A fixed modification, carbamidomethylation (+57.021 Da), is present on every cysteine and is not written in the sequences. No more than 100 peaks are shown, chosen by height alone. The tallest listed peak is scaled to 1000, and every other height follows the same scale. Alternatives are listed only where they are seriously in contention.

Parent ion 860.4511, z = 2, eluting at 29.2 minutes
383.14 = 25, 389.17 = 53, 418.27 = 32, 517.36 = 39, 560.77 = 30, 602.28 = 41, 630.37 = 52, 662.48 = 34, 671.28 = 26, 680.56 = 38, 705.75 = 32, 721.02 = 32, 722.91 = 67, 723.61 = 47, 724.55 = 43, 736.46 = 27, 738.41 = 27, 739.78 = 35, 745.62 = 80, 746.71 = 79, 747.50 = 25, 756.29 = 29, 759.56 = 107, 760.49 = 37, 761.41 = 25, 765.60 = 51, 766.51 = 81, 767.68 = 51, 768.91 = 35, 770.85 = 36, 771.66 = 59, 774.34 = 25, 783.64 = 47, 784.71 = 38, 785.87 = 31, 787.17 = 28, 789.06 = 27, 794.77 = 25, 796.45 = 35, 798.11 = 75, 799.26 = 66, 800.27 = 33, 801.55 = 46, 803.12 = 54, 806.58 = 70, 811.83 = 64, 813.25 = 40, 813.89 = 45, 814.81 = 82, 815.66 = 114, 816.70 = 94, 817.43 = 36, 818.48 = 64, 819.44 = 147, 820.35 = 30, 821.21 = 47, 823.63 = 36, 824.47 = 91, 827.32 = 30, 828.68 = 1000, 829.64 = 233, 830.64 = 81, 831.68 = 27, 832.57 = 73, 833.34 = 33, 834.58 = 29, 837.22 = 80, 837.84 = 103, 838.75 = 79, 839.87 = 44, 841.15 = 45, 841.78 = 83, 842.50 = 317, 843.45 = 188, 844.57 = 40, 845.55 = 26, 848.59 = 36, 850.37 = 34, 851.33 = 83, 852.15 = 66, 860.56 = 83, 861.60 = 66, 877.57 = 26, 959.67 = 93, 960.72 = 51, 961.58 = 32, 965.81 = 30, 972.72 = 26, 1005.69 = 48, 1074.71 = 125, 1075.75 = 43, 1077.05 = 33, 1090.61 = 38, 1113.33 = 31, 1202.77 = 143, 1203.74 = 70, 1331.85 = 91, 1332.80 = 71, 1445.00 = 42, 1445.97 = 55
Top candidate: M[+15.9949]QIEKDTVEIVSGVR (firm)
Modifications: oxidation on M1 | Molecular formula: C72H126N20O26S | Theoretical neutral mass: 1718.8873 Da | Matched intensity: 14% | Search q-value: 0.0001 | Order taken from the database: M1-I3, T7-V8, S12-R15
Ions assigned:
418.27	y4
517.36	y5
759.56	y7
760.49	y7+i
851.33	parent-H2O(2+)
959.67	y9
960.72	y9+i
961.58	b8
1074.71	y10
1075.75	y10+i
1090.61	b9
1202.77	y11
1331.85	y12
1332.80	y12+i

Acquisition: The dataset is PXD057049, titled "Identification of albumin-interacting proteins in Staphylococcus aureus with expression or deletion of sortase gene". This one is from Staphylococcus aureus. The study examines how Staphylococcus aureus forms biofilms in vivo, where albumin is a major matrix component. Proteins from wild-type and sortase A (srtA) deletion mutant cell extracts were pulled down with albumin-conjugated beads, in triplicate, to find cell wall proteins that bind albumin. Sample details: genotype: srtA deletion; treatment: albumin bait; extract: albumin pull-down. Digestion: trypsin. Recorded with CID fragmentation (instrument: LTQ Orbitrap Elite). Fragments were measured at unit resolution, so match them within 0.5 m/z.